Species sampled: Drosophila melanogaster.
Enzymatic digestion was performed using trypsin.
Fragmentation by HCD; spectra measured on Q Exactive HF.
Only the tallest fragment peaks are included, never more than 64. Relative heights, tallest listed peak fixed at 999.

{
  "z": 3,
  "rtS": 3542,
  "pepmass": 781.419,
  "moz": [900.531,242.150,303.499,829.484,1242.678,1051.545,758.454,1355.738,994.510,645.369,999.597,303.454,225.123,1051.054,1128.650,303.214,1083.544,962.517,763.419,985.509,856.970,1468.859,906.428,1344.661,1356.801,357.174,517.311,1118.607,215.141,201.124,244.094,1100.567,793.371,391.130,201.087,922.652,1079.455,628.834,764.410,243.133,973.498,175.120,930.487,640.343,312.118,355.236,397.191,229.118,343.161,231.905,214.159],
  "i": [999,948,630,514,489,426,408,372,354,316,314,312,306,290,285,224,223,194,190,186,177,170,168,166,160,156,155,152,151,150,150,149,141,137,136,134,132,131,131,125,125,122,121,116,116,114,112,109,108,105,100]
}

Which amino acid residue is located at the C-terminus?
Lysine, written K.

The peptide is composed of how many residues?
It contains 20 residues.

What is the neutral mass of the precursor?
The calculation (m/z − 1.00728) × 3 returns 2341.235 Da.

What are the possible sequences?
LQIEM(ox)NELLNEVAALQVDRK 99%

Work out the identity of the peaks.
{"201.124": "EV-CO internal", "214.159": "a2", "215.141": "IE-CO internal", "225.123": "b2-NH3", "229.118": "EV internal", "242.150": "b2", "243.133": "IE internal", "244.094": "NE internal", "303.214": "y2", "343.161": "NEV internal", "355.236": "b3", "391.130": "EM(ox)N internal", "517.311": "y4", "645.369": "y5", "758.454": "y6", "829.484": "y7", "900.531": "y8", "962.517": "y17-CH4SO++", "985.509": "y17-H2O++", "994.510": "y17++", "999.597": "y9", "1051.054": "y18++", "1083.544": "b9-NH3", "1100.567": "b9", "1128.650": "y10", "1242.678": "y11", "1468.859": "y13"}